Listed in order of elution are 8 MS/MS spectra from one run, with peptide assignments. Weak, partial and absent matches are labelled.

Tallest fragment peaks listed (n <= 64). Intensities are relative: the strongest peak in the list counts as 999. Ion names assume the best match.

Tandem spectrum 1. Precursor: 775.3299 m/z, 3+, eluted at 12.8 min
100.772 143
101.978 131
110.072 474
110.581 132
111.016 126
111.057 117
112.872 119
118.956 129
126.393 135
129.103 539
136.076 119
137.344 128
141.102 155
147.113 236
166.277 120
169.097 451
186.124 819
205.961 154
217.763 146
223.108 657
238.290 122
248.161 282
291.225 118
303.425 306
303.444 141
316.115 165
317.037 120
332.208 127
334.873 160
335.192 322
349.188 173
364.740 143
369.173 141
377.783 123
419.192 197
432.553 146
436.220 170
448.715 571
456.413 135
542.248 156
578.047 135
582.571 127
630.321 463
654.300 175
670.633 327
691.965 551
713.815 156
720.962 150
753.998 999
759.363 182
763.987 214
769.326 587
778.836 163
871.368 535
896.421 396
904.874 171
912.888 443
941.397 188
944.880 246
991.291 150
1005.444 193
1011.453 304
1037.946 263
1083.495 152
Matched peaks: 110.072 H immonium | 129.103 y1-H2O | 136.076 Y immonium | 147.113 y1 | 223.108 a2 | 248.161 y2 | 316.115 internal ADE | 335.192 y3 | 419.192 b3-NH3 | 436.220 b3 | 448.715 y8(2+) | 630.321 y6 | 691.965 y19(3+) | 713.815 y14(2+) | 753.998 precursor-CH4SO(3+) | 759.363 y7 | 769.326 b6 | 871.368 y17(2+) | 896.421 y8 | 912.888 y18-CH4SO(2+) | 944.880 y18(2+) | 1011.453 y9
Putative IDs:
#1 SYK(cam)M(ox)ADEAGSEADHEGTHSTK (confidence 50%)
#2 (cam)-SYKM(ox)ADEAGSEADHEGTHSTK (confidence 20%)
The peaks do not settle the modification site.
Neutral mass: 2322.968 Da

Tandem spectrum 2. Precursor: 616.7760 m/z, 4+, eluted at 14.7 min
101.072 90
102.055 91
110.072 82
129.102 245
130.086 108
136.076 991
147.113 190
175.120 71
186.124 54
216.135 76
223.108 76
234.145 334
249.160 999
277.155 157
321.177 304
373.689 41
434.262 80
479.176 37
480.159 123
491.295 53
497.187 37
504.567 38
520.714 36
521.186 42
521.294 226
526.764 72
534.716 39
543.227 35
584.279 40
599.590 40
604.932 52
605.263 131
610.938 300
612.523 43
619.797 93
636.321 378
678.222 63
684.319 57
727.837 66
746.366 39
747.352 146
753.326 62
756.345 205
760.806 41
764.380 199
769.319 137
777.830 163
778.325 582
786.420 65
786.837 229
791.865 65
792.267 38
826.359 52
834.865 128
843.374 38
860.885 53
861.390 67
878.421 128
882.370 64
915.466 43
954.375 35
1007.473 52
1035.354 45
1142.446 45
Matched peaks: 102.055 E immonium | 110.072 H immonium | 136.076 Y immonium | 175.120 y1 | 223.108 a2 | 491.295 y4 | 504.567 y14(3+) | 526.764 y9(2+) | 584.279 y10(2+) | 612.523 precursor-NH3(4+) | 619.797 y11(2+) | 684.319 y12(2+) | 727.837 y13(2+) | 753.326 b6 | 756.345 y14(2+) | 786.420 y7 | 791.865 y15(2+) | 882.370 b7 | 915.466 y8
Putative IDs:
#1 SYK(cam)MADEAGSEADHEGTHSTKR (confidence 55%)
#2 (cam)-SYKMADEAGSEADHEGTHSTKR (confidence 10%)
The peaks do not settle the modification site.
Neutral mass: 2463.075 Da

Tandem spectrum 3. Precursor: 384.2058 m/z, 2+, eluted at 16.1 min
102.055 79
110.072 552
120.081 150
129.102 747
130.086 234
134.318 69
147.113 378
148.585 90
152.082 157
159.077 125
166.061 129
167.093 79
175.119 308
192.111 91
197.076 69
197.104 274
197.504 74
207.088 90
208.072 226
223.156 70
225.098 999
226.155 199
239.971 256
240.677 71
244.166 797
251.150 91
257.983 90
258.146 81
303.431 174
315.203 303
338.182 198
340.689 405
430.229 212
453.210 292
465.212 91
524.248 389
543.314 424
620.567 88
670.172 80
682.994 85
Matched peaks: 110.072 H immonium | 129.102 y1-H2O | 130.086 y1-NH3 | 147.113 y1 | 197.104 a2 | 207.088 b2-H2O | 223.156 internal HI-CO | 225.098 b2 | 226.155 y2-H2O | 244.166 y2 | 251.150 internal HI | 315.203 y3 | 338.182 b3 | 340.689 y6(2+) | 430.229 y4 | 453.210 b4 | 524.248 b5 | 543.314 y5
Putative IDs:
#1 SHIDAPK (confidence 99%)
Mods: none
Intensity explained: 71%
Neutral mass: 766.397 Da
Specificity: one end was not made by the enzyme

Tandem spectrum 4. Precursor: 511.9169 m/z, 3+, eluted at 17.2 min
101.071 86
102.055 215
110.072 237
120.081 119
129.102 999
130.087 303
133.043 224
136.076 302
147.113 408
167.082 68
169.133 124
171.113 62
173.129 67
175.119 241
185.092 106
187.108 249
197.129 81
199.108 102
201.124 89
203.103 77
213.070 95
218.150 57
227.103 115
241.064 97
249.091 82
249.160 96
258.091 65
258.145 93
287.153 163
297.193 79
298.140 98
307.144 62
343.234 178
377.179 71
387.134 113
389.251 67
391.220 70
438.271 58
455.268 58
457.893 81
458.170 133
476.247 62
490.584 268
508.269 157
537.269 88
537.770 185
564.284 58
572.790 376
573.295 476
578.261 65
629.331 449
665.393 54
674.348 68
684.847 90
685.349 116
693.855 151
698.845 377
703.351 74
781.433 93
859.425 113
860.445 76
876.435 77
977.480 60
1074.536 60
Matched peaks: 102.055 E immonium | 175.119 y1 | 249.091 a2 | 389.251 y3 | 490.584 precursor-CH4SO(3+) | 508.269 y9(2+) | 572.790 y10(2+) | 573.295 y10(2+) 13C | 629.331 y11(2+) | 684.847 y12-H2O(2+) | 685.349 y12-H2O(2+) 13C | 693.855 y12(2+) | 859.425 y8
Putative IDs:
#1 M(ox)ELERP(ox)GGNEITR (confidence 70%)
Neutral mass: 1532.729 Da

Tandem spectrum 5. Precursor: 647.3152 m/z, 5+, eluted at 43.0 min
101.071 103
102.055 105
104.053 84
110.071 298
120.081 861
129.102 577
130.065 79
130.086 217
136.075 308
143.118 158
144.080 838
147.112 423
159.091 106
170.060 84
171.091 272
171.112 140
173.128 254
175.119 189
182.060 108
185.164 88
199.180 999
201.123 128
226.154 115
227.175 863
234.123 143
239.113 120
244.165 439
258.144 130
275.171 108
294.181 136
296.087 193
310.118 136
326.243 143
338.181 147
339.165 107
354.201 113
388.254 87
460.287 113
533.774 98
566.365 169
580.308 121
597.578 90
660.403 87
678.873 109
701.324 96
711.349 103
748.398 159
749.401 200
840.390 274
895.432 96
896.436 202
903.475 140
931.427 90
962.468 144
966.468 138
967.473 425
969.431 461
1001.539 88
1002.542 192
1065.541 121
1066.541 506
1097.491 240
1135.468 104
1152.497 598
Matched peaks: none made
Putative IDs: no confident match
Neutral mass: 3231.540 Da

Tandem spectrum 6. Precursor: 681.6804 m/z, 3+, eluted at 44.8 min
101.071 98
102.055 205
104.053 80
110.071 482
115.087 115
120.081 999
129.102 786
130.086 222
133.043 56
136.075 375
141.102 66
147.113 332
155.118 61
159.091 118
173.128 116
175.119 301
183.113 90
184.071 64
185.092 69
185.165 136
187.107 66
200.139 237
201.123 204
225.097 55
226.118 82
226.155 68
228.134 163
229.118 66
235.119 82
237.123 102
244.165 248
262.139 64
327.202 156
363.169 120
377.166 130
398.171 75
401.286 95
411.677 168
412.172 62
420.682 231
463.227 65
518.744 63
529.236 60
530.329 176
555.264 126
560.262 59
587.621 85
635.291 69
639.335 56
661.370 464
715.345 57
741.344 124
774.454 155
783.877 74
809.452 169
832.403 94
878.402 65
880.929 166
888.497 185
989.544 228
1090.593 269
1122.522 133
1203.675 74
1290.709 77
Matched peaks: 102.055 E immonium | 104.053 M immonium | 110.071 H immonium | 175.119 y1 | 377.166 b6(2+) | 401.286 y3 | 411.677 b7-H2O(2+) | 412.172 b7-NH3(2+) | 420.682 b7(2+) | 518.744 b9-H2O(2+) | 529.236 b4 | 530.329 y4 | 635.291 b11(2+) | 661.370 y5 | 774.454 y6 | 888.497 y7 | 989.544 y8 | 1090.593 y9 | 1203.675 y10 | 1290.709 y11
Putative IDs:
#1 NNK(cam)DSHSLTTNIMEILR (confidence 55%)
#2 (cam)-NNKDSHSLTTNIMEILR (confidence 15%)
The peaks do not settle the modification site.
Neutral mass: 2042.019 Da

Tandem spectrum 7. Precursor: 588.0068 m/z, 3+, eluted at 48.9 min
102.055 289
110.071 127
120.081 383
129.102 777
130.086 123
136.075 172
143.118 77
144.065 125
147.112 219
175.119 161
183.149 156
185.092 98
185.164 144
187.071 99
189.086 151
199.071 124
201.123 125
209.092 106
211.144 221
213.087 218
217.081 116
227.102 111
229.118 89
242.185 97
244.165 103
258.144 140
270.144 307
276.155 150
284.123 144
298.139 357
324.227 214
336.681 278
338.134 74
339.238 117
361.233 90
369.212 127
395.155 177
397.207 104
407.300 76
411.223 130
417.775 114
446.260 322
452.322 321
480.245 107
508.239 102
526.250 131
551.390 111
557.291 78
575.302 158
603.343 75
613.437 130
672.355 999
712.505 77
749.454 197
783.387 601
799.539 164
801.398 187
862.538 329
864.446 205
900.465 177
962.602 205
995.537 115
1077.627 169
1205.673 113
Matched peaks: none made
Putative IDs: no reliable match
Neutral mass: 1760.999 Da

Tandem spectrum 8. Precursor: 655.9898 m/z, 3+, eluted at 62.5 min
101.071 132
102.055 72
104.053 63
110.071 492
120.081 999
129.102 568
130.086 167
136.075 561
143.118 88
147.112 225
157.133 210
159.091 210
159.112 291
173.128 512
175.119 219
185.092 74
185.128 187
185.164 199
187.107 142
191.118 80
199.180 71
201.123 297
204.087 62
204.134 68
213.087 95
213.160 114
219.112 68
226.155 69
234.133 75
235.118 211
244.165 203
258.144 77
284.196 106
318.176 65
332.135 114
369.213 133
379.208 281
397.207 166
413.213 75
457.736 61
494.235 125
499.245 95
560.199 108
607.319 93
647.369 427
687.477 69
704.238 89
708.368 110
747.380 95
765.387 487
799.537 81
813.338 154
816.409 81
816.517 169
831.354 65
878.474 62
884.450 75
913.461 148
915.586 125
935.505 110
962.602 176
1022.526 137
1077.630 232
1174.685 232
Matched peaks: 102.055 E immonium | 104.053 M immonium | 120.081 F immonium | 175.119 y1 | 258.144 internal LSG | 379.208 y3 | 494.235 y4 | 560.199 b5 | 607.319 y5 | 708.368 y6 | 747.380 y7-H2O | 765.387 y7 | 813.338 b8-H2O | 831.354 b8 | 878.474 y8 | 1022.526 y10
Putative IDs:
#1 PEAM(ox)DLGTLSGIGTLDGFR (confidence 90%)
#2 P(ox)EAMDLGTLSGIGTLDGFR (confidence 5%)
The peaks do not settle the modification site.
Mods: oxidation on M4
Intensity explained: 27%
Neutral mass: 1964.948 Da
Specificity: one end was not made by the enzyme

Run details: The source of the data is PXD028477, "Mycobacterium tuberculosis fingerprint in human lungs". Organisms in this study: Homo sapiens and Mycobacterium tuberculosis H37Rv. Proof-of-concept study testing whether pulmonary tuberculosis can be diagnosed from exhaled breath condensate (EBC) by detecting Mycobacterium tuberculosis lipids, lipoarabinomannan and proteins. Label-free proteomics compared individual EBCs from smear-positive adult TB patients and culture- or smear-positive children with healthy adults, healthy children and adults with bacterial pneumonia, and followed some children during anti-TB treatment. Recorded for this sample: material: exhaled breath condensate; extract: total protein, trypsin digest. Proteolysis was carried out with trypsin. Instrument of acquisition: Q Exactive HF-X.